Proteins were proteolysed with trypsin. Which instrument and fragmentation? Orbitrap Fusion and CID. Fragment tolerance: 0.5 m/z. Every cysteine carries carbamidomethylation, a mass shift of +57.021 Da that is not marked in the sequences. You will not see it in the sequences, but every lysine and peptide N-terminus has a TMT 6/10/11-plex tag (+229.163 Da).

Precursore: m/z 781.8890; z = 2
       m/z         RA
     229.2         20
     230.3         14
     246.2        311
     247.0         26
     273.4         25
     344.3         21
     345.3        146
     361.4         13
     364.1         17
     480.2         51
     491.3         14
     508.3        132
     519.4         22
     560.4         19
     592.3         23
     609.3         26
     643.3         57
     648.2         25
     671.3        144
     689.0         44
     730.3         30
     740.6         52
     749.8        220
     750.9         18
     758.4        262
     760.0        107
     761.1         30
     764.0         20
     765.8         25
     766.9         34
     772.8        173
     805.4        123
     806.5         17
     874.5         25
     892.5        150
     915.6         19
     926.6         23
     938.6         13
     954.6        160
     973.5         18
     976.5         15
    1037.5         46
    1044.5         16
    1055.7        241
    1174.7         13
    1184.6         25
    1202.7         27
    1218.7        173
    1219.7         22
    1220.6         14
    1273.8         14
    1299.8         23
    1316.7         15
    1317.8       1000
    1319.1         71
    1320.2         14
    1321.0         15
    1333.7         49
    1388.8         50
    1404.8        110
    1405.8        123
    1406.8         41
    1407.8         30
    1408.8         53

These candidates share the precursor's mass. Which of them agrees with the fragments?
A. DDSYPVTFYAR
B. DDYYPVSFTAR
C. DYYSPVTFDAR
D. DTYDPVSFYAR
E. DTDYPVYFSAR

Select C (DYYSPVTFDAR).

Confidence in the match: secure
Identified fragments: y2 246.2, y5 609.3, y7 805.4, y8 892.5, y10 1218.7, b1 345.3, b3 671.3, b4 758.4, b6 954.6, b8 1202.7, b9 1317.8, b10 1388.8, y2-NH3 229.2, y3-NH3 344.3, y5-NH3 592.3, y8-H2O 874.5, b4-H2O 740.6, b8-H2O 1184.6, b9-H2O 1299.8, a2 480.2, a3 643.3, a4 730.3, a6 926.6, y4 or b2 508.3, y9 or b7 1055.7, p-H2O 2+ 772.8, y7 isotope 806.5, y10 isotope 1219.7